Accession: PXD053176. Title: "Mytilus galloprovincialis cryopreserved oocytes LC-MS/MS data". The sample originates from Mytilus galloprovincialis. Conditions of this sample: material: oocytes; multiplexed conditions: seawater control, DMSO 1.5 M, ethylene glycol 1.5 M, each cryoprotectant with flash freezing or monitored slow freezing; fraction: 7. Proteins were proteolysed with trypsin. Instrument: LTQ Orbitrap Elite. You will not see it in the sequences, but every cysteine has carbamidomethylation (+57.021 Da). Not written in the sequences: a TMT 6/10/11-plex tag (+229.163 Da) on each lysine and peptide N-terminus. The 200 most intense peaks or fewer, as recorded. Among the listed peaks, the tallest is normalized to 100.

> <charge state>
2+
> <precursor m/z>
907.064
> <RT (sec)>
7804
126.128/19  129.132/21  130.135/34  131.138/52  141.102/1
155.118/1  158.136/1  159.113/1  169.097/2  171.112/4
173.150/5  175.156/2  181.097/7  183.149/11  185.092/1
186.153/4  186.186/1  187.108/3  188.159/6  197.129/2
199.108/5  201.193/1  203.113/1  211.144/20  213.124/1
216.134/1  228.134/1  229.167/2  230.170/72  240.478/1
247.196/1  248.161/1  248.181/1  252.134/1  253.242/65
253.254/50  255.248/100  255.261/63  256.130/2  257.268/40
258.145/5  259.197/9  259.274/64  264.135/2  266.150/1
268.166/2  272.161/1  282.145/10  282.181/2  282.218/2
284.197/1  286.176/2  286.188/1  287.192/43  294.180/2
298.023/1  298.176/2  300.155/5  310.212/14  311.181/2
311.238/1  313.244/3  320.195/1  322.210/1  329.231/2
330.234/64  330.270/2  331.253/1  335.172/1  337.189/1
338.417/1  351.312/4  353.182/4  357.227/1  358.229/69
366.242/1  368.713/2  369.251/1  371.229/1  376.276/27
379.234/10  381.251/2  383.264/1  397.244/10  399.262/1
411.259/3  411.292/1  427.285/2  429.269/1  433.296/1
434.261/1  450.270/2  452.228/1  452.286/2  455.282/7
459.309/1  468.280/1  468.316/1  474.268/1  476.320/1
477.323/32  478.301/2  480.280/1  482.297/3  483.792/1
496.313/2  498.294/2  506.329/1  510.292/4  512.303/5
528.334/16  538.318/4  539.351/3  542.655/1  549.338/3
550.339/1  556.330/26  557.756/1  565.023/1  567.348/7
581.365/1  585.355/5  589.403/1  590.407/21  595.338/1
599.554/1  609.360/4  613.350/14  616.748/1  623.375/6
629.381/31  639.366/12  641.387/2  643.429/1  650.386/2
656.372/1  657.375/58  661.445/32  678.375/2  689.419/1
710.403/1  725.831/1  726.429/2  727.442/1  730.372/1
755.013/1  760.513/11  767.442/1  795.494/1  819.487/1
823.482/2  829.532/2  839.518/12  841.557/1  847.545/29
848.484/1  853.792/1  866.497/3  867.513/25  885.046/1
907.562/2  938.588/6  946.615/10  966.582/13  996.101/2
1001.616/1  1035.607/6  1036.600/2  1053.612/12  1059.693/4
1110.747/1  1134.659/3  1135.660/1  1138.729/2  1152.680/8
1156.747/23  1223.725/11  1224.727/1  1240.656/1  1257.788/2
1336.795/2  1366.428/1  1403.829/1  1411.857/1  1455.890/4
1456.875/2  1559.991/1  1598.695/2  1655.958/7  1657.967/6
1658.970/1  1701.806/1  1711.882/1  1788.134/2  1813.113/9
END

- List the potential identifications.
  GAPTTPLVSVAITK [99%]

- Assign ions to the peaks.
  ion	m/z
tag reporter	126.128
tag reporter	129.132
tag reporter	130.135
tag reporter	131.138
int AP-CO	141.102
int VS-CO	159.113
int AP	169.097
int VA	171.112
int PT-H2O	181.097
int PL-CO	183.149
int VS	187.108
int PT	199.108
int PL	211.144
whole tag	230.170
int SVA	258.145
a1	259.197
int VSV-H2O	268.166
int PTT-H2O	282.145
int VAI	284.197
int VSV	286.176
b1	287.192
int PTT	300.155
int PLV	310.212
a2	330.234
b2	358.229
int SVAI	371.229
y1	376.276
int PLVS	397.244
int LVSV	399.262
int TPLV	411.259
a3	427.285
b3	455.282
y2-H2O	459.309
y2	477.323
int PLVSV	496.313
int PTTPL	510.292
a4	528.334
b4-H2O	538.318
b4	556.330
int PLVSVA	567.348
y3	590.407
int PTTPLV	609.360
a5	629.381
b5-H2O	639.366
y4-H2O	643.429
b5	657.375
y4	661.445
y5	760.513
y6-H2O	829.532
a7	839.518
y6	847.545
b7	867.513
a8	938.588
y7	946.615
b8	966.582
b9-H2O	1035.607
b9	1053.612
y8	1059.693
y9-H2O	1138.729
b10	1152.680
y9	1156.747
b11	1223.725
b11 isotope	1224.727
y10	1257.788
b12	1336.795
y12	1455.890
precursor	1813.113

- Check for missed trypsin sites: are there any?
  No site was missed.